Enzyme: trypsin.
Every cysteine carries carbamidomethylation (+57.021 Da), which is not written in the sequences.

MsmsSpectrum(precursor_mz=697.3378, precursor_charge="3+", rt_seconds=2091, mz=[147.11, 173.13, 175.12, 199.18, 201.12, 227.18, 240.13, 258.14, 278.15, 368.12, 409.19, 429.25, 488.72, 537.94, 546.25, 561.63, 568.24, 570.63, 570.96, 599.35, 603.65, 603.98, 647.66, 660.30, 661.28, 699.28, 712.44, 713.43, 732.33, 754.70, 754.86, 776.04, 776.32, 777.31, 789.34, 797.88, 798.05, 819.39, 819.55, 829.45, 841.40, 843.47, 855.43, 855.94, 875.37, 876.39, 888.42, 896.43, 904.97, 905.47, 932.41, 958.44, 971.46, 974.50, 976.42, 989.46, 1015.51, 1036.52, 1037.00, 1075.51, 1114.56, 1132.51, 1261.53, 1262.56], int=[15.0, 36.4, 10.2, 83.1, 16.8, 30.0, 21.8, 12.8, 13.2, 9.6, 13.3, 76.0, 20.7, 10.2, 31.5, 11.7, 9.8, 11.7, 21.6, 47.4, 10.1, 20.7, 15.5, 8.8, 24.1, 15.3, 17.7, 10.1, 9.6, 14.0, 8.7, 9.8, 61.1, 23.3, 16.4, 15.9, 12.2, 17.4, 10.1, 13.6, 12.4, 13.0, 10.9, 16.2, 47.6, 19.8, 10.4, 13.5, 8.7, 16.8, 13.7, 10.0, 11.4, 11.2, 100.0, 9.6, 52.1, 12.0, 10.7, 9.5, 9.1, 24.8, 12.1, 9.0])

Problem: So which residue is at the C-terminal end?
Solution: Lysine, K.

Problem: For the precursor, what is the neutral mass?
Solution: With 1.00728 as the proton mass, (m/z − 1.00728) × 3 = 2088.992 Da.

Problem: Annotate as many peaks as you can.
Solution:
976.42 y8
199.18 a2
776.32 y6
1015.51 b9
875.37 y7
599.35 b5
173.13 int(VT-28)
546.25 y4
227.18 b2
1132.51 y10
661.28 y5
240.13 int(EK-18)
488.72 y8^2
201.12 int(VT)
147.11 y1
932.41 y16^2
829.45 b7
409.19 y3
278.15 y2
258.14 int(EK)
841.40 b15^2
1261.53 y11
368.12 int(DDH)
1075.51 y9

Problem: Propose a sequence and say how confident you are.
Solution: IIEKDVMEGVTVDDHMMK - almost certain

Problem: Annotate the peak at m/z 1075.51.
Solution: The signal at m/z 1075.51 corresponds to y9, namely the last 9 residues (VTVDDHMMK), charge 1+.

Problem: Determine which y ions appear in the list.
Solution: y1, y2, y3, y4, y5, y6, y7, y8, y9, y10, y11 and y16.

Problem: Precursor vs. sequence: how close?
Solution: The computed m/z is 697.3371; the error is therefore +1.0 ppm.

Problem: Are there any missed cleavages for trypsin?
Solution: Missed cleavages: 1; C-terminal to K4.